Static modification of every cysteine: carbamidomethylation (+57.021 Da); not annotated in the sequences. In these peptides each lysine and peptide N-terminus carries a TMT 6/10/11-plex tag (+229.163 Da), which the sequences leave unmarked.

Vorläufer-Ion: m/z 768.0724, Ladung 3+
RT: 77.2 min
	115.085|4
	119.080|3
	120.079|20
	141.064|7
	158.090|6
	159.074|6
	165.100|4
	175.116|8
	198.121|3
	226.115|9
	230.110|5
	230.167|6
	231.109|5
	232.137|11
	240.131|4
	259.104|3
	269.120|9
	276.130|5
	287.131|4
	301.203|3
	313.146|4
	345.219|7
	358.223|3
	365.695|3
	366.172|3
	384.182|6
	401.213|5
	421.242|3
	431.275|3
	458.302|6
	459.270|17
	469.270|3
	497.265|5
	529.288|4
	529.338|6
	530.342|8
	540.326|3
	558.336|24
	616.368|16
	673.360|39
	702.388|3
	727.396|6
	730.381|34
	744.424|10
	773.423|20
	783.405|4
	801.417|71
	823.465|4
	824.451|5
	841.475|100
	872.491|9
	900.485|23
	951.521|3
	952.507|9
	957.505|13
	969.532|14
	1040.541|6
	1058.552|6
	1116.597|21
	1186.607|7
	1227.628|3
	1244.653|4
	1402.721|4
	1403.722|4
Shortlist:
1) AGTVN[+0.9840]GAVGTQFQPQSALLGR (confident, 99%)
Elemental formula: C97[13C]4H165N28[15N]O32
Precursor error: -14.2 ppm
Explained intensity: 94%
Bond coverage: 20 of 20
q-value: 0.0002
From protein: Metastasis-associated protein MTA3 (Mta3, Q924K8)
Precursor neutral mass: 2301.195 Da
Labelled peaks:
y1 175.116
y2 232.137
y3 345.219
y4 458.302
y5 529.338
y6 616.368
y7 744.424
y8 841.475
y8 2+ 421.242
y9 969.532
y10 1116.597
y11 1244.653
y13 1402.721
b1 301.203
b2 358.223
b3 459.270
b4 558.336
b5 673.360
b6 730.381
b7 801.417
b8 900.485
b9 957.505
b10 1058.552
b11 1186.607
y1-NH3 158.090
y7-NH3 727.396
y8-H2O 823.465
y8-NH3 824.451
y9-H2O 951.521
y9-NH3 952.507
y11-NH3 1227.628
b4-H2O 540.326
b7-H2O 783.405
b10-H2O 1040.541
a3 431.275
a4 530.342
a6 702.388
a7 773.423
a8 872.491
internal GT-H2O 141.064
internal GT 159.074
internal QP-CO 198.121
internal QP 226.115
internal TQ 230.110
internal GTQ-H2O 269.120
internal QF 276.130
internal GTQ 287.131
internal PQS 313.146
internal PQSA 384.182
internal PQSAL 497.265
Imm-F 120.079
tag ion 230.167
y13 M+1 1403.722

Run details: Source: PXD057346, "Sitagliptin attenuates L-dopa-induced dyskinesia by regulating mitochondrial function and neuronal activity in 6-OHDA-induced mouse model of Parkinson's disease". Sample organism: Mus musculus. Conditions of this sample: run type: fraction series; material: striatum; mixed conditions: vehicle + L-dopa and sitagliptin + L-dopa; fraction: fraction 01. The protein sample was treated with trypsin for digestion. Which instrument and fragmentation? Orbitrap Exploris 240 and HCD.